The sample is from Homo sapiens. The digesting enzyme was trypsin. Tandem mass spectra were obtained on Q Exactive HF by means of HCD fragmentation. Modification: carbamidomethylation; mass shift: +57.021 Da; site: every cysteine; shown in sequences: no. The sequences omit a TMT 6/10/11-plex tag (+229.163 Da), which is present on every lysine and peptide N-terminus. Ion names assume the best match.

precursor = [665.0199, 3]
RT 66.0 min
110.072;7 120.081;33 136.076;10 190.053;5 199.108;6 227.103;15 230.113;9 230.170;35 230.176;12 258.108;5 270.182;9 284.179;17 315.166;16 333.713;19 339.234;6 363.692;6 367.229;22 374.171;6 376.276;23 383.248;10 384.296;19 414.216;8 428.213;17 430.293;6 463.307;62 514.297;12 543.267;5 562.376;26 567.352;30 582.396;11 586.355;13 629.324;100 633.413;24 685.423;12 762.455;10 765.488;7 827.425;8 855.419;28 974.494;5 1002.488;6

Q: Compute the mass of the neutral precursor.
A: 1992.038 Da, found by subtracting 1.00728 from the m/z and multiplying the difference by 3.

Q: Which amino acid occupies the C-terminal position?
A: Lysine (K).

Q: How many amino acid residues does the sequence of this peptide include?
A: 13 residues long.

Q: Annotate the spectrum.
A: 376.276 y1; 463.307 y2; 562.376 y3; 633.413 y4; 762.455 y5; 367.229 b1; 514.297 b2; 629.324 b3; 315.166 b3(2+); 363.692 b4(2+); 855.419 b5; 428.213 b5(2+); 1002.488 b6; 543.267 b7-H2O(2+); 339.234 a1; 827.425 a5; 974.494 a6; 199.108 internal PE-CO; 227.103 internal PE; 230.113 internal TQ; 258.108 internal QE; 374.171 internal PEF; 110.072 H immonium; 120.081 F immonium; 230.170 whole tag

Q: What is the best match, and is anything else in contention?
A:
  HFDPEFTQEAVSK, probability 99%

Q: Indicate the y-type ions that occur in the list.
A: y1, y2, y3, y4 and y5.

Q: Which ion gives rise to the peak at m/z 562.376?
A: The peak at m/z 562.376 is assigned to y3, which represents the last 3 residues (VSK), charge 1+.